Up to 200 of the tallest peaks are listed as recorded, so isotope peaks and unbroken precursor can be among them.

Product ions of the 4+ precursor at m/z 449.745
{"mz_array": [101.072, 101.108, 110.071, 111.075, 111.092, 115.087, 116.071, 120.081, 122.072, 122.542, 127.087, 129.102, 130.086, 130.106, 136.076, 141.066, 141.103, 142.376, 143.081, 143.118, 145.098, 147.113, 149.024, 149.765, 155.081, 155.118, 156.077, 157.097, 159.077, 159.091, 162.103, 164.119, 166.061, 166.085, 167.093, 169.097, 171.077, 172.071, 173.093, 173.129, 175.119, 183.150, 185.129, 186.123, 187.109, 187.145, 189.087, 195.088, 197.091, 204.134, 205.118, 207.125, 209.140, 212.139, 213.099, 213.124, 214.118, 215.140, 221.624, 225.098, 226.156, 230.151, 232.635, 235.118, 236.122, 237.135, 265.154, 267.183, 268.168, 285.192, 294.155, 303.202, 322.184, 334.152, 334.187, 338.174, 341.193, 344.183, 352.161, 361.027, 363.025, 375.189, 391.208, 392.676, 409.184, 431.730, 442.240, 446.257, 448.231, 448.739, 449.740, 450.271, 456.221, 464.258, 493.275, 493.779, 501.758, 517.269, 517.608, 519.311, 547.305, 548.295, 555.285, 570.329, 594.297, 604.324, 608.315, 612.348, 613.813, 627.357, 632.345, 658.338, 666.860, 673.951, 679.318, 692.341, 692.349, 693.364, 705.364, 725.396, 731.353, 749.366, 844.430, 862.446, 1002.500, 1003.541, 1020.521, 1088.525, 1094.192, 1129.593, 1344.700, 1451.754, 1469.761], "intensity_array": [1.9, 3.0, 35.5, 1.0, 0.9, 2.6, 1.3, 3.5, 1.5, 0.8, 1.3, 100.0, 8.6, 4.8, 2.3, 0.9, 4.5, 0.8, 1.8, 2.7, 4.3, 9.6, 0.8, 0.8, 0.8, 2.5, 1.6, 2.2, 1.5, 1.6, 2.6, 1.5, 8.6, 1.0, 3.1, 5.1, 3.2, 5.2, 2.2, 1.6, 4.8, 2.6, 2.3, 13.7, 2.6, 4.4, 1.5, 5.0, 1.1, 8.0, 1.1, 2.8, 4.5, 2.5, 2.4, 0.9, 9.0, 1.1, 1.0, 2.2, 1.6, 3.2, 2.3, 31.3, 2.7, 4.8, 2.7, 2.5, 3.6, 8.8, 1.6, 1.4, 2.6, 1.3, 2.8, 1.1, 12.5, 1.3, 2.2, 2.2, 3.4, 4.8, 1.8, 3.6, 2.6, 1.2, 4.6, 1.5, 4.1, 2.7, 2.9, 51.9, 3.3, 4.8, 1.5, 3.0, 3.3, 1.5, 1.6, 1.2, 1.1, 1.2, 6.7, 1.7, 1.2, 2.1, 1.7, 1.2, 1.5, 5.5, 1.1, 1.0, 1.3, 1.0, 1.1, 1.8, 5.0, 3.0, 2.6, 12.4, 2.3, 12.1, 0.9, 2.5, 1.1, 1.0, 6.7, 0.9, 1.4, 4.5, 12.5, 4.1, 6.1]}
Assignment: SKPHLNVGTIGHVDHGK (prob. 0.99)
Modified residues: none; Calculated monoisotopic mass: 1794.9489 Da; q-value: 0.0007; Protein match: Elongation factor Tu (DASC09_044980, A0AAV5QQH5); Precursor neutral mass: 1794.951 Da; Residues whose order the peaks leave open: S1-P3, H4-V7, G8-T9
Peak identities:
147.113,y1
204.134,y2
341.193,y3
456.221,y4
555.285,y5
692.349,y6
749.366,y7
375.189,y7²⁺
862.446,y8
431.730,y8²⁺
1020.521,y10
157.097,b3²⁺
129.102,y1-H2O
130.086,y1-NH3
186.123,y2-H2O
187.109,y2-NH3
731.353,y7-H2O
844.430,y8-H2O
1002.500,y10-H2O
501.758,y10-H2O²⁺
608.315,y12-H2O²⁺
285.192,a3
294.155,internal-GHV
352.161,internal-HVD
409.184,internal-GHVD
464.258,internal-HLNV
101.108,K immonium
110.071,H immonium
111.075,H immonium+i
130.106,y1-H2O+i

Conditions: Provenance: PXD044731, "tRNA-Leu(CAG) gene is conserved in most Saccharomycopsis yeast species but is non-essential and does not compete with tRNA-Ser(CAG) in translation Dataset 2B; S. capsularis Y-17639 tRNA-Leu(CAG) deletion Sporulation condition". Source organism: Saccharomycopsis capsularis. Sample details: strain: NRRL Y-17639; genotype: tRNA-Leu(CAG) deletion; material: cells; treatment: sporulation condition; medium: YM agar; time: 24 days at 25 °C. Proteins were subjected to digestion with trypsin. The data come from Q Exactive. These are deconvoluted peaks, so an ion of higher charge, the precursor included, can appear at its 1+ m/z.